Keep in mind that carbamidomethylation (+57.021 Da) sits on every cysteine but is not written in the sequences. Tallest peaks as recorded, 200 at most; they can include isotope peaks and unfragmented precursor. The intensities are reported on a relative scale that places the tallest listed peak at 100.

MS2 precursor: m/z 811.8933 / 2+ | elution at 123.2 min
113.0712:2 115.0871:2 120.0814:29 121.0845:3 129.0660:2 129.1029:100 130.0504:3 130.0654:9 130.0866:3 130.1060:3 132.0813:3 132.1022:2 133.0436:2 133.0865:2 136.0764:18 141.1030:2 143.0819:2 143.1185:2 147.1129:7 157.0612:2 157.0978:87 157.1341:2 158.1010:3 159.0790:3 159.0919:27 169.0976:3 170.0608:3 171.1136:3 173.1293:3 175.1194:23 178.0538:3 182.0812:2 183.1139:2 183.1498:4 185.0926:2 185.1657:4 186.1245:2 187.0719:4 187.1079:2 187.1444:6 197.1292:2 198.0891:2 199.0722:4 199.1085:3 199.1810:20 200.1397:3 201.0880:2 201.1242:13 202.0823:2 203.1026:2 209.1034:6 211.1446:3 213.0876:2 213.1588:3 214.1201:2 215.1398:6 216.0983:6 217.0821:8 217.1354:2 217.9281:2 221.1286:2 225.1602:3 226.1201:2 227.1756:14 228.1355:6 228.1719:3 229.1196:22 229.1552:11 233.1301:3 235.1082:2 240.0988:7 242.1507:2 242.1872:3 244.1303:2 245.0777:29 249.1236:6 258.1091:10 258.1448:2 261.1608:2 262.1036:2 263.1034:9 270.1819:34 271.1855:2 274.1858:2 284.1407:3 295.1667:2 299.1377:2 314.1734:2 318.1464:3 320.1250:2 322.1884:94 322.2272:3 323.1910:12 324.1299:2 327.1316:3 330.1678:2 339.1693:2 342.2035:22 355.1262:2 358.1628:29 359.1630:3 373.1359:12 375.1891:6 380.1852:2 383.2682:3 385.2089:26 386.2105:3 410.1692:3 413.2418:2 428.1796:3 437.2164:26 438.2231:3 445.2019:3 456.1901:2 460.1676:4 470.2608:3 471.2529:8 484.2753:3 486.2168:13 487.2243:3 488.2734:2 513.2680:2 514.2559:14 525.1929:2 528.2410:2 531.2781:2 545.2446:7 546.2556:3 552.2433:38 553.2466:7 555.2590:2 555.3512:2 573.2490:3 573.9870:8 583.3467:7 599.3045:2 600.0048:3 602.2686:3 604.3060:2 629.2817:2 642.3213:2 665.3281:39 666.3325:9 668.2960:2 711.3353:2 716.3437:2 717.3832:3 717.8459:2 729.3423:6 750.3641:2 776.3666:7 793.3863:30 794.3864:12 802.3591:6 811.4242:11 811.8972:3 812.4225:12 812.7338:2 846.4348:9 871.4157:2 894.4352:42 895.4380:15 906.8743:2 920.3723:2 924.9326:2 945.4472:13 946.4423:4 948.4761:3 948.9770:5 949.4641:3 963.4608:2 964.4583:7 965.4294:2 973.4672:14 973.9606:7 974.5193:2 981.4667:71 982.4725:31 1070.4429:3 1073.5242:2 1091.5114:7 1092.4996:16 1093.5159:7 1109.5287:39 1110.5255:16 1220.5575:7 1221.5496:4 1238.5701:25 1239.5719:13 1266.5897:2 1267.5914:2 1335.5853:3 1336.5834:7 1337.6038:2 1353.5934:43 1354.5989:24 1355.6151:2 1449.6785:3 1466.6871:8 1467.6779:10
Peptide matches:
* (carb)-LLDEQSTQIDDFR (fairly confident, 90%)
Calculated mass: 1621.7584 Da; Backbone bonds with an ion: 12 of 12; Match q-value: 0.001; Measured neutral mass: 1621.772 Da; Order not shown by the fragments: none
Peak annotations: 120.08: F immonium; 121.08: F immonium isotope; 129.10: a1; 157.10: b1; 158.10: b1 isotope; 175.12: y1; 198.09: internal QS-H2O; 201.12: internal LD-CO; 216.10: internal QS; 217.08: internal DE-CO; 229.12: internal LD; 235.11: internal DF-CO; 240.10: internal EQ-H2O; 242.15: internal QI; 242.19: a2; 245.08: internal DE; 258.11: internal EQ; 263.10: internal DF; 270.18: b2; 271.19: b2 isotope; 322.19: y2; 323.19: y2 isotope; 355.13: internal DEQ-H2O; 358.16: internal LDE; 359.16: internal LDE isotope; 373.14: internal DEQ; 385.21: b3; 386.21: b3 isotope; 437.22: y3; 438.22: y3 isotope; 460.17: internal DEQS; 514.26: b4; 552.24: y4; 553.25: y4 isotope; 665.33: y5; 666.33: y5 isotope; 668.30: y11-H2O(2+); 711.34: b6-H2O; 729.34: b6; 776.37: y6-NH3; 793.39: y6; 794.39: y6 isotope; 894.44: y7; 895.44: y7 isotope; 963.46: y8-H2O; 981.47: y8; 982.47: y8 isotope; 1091.51: y9-H2O; 1092.50: y9-NH3; 1109.53: y9; 1110.53: y9 isotope; 1220.56: y10-H2O; 1238.57: y10; 1239.57: y10 isotope; 1335.59: y11-H2O; 1353.59: y11; 1354.60: y11 isotope; 1466.69: y12; 1467.68: y12 isotope

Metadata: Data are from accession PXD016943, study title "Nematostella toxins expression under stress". Sample origin: Nematostella vectensis. Experimental condition: material: whole polyps (3 females pooled); strain: North Carolina population; treatment: control (20 °C, normal conditions). The protease used was trypsin. Spectra were recorded on Q Exactive using HCD fragmentation.